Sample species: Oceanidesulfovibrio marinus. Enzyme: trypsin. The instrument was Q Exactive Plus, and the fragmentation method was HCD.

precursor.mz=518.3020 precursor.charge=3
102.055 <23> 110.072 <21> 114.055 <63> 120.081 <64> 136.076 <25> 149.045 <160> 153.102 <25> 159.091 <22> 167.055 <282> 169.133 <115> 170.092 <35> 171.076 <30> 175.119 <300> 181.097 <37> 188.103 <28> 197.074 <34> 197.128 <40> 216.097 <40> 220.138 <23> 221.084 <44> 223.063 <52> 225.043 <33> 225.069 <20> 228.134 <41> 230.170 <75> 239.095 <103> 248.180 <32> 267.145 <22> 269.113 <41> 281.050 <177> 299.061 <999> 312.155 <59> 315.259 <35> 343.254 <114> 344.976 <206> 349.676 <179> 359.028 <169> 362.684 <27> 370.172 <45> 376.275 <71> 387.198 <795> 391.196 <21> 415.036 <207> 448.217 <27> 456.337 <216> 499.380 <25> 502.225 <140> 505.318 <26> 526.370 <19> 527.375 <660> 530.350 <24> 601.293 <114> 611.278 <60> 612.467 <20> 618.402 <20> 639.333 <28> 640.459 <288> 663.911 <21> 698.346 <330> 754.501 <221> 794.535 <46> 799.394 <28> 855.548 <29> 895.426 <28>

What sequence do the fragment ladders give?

Charge 3+ and m/z 518.3020 put the neutral mass of the precursor at 1551.884 Da.

Reading the y ions from the C-terminus, with water plus a proton (19.018) as the start:
y1 175.119: +156.101 = R
y3 387.198: +212.079 = a gap, perhaps D + P
y4 502.225: +115.027 = D
y5 601.293: +99.068 = V
y6 698.346: +97.053 = P
y7 799.394: +101.048 = T
Beyond the last y ion, up to the whole peptide (MH+): 753.50 = an unread stretch

b ions, from the N-terminus, starting at a proton (1.007):
b1 343.254: +342.247 = L/I with the terminal +229.16
b2 456.337: +113.083 = L/I
b3 527.375: +71.038 = A
b4 640.459: +113.084 = L/I
b5 754.501: +114.042 = N
b6 855.548: +101.047 = T

What the steps support is (tmt)-LLALNTPVD[gap 212.079]R; they leave the rest open. Any L could be I.

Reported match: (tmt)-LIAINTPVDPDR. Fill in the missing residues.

212.079 = PD (calculated 212.080)
Its calculated mass is 1551.882 Da, and the precursor gives 1551.884.

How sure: 0.99
Assignments: [(169.133, "PV-CO internal"), (175.119, "y(1)"), (188.103, "NT-CO internal"), (197.128, "PV internal"), (216.097, "NT internal"), (228.134, "IN internal"), (230.170, "cleaved tag"), (312.155, "PVD internal"), (315.259, "a(1)"), (343.254, "b(1)"), (349.676, "y(6)²⁺"), (370.172, "y(3)-NH3"), (387.198, "y(3)"), (391.196, "y(7)-H2O²⁺"), (448.217, "y(8)-H2O²⁺"), (456.337, "b(2)"), (499.380, "a(3)"), (502.225, "y(4)"), (527.375, "b(3)"), (601.293, "y(5)"), (612.467, "a(4)"), (640.459, "b(4)"), (698.346, "y(6)"), (754.501, "b(5)"), (799.394, "y(7)"), (855.548, "b(6)"), (895.426, "y(8)-H2O")]